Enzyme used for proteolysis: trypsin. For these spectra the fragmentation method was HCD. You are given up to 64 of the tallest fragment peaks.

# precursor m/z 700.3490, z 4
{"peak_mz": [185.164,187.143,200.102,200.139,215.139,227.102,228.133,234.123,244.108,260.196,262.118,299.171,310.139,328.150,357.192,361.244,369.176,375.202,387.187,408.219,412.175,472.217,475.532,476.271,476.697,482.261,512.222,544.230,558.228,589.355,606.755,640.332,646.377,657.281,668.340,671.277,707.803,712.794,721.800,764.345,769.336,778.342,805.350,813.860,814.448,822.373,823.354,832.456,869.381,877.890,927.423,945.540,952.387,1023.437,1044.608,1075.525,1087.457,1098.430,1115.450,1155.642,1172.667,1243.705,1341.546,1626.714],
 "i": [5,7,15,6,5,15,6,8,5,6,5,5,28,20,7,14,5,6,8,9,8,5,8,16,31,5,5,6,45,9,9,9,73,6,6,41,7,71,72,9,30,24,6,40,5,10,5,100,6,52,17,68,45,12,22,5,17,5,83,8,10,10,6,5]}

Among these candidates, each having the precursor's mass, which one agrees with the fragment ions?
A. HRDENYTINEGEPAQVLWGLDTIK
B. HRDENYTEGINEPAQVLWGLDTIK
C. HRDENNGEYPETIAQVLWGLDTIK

C; HRDENNGEYPETIAQVLWGLDTIK.

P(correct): 99%
Annotation: 260.196 y2, 361.244 y3, 476.271 y4, 589.355 y5, 646.377 y6, 832.456 y7, 945.540 y8, 1044.608 y9, 1172.667 y10, 1243.705 y11, 412.175 b7^2, 952.387 b8, 476.697 b8^2, 1115.450 b9, 558.228 b9^2, 606.755 b10^2, 1341.546 b11, 671.277 b11^2, 721.800 b12^2, 778.342 b13^2, 1626.714 b14, 813.860 b14^2, 877.890 b15^2, 927.423 b16^2, 814.448 y7-H2O, 408.219 y7-NH3^2, 1155.642 y10-NH3, 1098.430 b9-NH3, 712.794 b12-H2O^2, 769.336 b13-H2O^2, 805.350 b14-NH3^2, 869.381 b15-NH3^2, 1087.457 a9, 187.143 int(TI-CO), 200.102 int(AQ), 200.139 int(QV-CO), 215.139 int(TI), 227.102 int(PE), 228.133 int(QV), 244.108 int(WG), 299.171 int(AQV), 310.139 int(PET-H2O), 328.150 int(PET), 357.192 int(LWG), 387.187 int(GLDT), 472.217 int(WGLD), 640.332 int(PETIAQ)